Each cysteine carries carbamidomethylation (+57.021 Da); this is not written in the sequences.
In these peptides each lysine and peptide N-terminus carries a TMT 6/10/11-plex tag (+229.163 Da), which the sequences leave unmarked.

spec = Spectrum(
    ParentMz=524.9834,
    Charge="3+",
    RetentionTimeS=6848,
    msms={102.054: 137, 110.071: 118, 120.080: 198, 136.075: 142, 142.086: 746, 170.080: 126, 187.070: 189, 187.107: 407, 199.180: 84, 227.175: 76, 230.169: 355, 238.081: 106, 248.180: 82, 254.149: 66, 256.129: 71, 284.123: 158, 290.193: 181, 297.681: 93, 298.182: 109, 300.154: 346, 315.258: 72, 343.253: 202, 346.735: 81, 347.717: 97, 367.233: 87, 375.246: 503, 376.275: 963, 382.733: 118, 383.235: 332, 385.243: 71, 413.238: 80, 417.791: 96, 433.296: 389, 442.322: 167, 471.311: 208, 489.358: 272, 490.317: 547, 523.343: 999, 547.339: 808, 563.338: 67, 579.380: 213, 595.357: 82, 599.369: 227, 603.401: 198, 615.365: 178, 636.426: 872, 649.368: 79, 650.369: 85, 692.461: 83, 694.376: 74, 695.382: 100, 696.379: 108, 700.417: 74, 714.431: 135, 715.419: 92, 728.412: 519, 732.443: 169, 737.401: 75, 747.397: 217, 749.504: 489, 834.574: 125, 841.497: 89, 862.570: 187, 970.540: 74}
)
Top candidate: LQQEIENLK
Confidence in the match: high, 99%
Close rivals: none in contention
Calculated mass: 1571.9289 Da
Error: -0.3 ppm
Source protein: Coiled-coil domain-containing protein 93 (CCDC93, A0ABI7WLX0)
Protein's organism: Felis catus
Measured neutral mass: 1571.928 Da
Labelled peaks:
102.054,E immonium
230.169,tag ion
315.258,a1
343.253,b1
376.275,y1
471.311,b2
489.358,y2
599.369,b3
603.401,y3
700.417,a4
714.431,y4-18
715.419,y4-17
728.412,b4
732.443,y4
841.497,b5
970.540,b6

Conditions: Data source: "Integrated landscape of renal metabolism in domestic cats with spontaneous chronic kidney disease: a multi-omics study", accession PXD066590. The sample under study is from Felis catus. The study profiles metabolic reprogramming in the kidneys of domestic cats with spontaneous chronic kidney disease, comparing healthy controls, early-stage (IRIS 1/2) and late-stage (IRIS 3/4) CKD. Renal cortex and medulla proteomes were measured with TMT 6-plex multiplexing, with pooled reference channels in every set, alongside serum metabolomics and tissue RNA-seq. Sample conditions: material: kidney cortex. Enzymatic digestion was performed using trypsin. Mass spectrometer used: Orbitrap Fusion Lumos.